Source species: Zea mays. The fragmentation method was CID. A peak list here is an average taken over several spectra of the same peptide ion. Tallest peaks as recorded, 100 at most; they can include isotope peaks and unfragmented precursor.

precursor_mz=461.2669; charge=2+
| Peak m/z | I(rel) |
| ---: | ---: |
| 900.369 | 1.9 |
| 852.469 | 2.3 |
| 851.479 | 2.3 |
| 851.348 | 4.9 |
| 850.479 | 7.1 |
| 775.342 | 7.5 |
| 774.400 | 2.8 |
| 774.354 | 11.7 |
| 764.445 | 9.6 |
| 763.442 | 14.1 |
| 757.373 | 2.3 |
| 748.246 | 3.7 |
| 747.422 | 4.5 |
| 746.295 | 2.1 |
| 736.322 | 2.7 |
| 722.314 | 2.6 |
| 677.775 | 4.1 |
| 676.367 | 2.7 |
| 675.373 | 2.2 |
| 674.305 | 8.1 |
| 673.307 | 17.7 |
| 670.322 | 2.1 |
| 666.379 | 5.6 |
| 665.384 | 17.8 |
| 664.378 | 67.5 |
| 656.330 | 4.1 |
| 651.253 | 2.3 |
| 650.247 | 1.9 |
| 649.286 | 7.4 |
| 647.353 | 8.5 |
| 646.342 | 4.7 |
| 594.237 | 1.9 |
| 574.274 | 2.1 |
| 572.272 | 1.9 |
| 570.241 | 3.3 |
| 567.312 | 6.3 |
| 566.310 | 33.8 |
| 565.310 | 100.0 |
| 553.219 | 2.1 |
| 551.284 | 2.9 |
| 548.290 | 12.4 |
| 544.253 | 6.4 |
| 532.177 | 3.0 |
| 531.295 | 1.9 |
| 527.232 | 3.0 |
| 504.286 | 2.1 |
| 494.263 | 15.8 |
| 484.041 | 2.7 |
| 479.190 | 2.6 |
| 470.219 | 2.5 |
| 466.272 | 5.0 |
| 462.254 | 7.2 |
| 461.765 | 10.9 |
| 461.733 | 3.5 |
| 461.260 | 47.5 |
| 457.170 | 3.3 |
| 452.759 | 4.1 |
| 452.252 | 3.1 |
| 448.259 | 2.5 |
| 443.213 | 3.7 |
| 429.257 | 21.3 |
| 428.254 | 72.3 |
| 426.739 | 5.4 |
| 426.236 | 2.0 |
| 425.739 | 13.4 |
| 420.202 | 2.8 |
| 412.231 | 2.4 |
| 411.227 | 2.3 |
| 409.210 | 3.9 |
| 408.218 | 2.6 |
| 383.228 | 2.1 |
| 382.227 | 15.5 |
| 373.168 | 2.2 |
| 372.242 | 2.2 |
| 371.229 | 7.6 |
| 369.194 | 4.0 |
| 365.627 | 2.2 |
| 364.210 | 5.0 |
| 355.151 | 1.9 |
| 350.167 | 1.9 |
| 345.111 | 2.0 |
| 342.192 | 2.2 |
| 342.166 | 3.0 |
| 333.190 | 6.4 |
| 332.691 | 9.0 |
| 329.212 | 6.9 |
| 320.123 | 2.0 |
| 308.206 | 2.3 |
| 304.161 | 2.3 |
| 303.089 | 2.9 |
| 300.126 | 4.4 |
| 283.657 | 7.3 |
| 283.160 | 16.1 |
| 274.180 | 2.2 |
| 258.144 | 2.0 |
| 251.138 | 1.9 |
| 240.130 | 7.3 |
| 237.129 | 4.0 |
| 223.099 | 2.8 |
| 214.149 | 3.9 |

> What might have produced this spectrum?
ASVVHGPVR
Match probability: 99%

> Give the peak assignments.
237.129 internal-VH, 240.130 b3-H2O, 258.144 b3, 274.180 y2, 283.160 y5++, 283.657 y5++ isotope, 332.691 y6++, 333.190 y6++ isotope, 371.229 y3, 382.227 y7++, 411.227 y4-NH3, 425.739 y8++, 426.236 y8++ isotope, 428.254 y4, 429.257 y4 isotope, 452.252 prec-H2O++, 461.260 prec++, 461.765 prec++ isotope, 466.272 a5, 494.263 b5, 548.290 y5-NH3, 551.284 b6, 565.310 y5, 566.310 y5 isotope, 567.312 y5 2nd isotope, 647.353 y6-NH3, 664.378 y6, 665.384 y6 isotope, 666.379 y6 2nd isotope, 763.442 y7, 764.445 y7 isotope, 850.479 y8, 851.479 y8 isotope, 852.469 y8 2nd isotope

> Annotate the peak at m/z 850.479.
m/z 850.479 is labelled y8, which refers to the last 8 residues (SVVHGPVR), charge 1+.

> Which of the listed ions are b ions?
b3, b5 and b6.

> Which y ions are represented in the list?
y2, y3, y4, y5, y6, y7 and y8.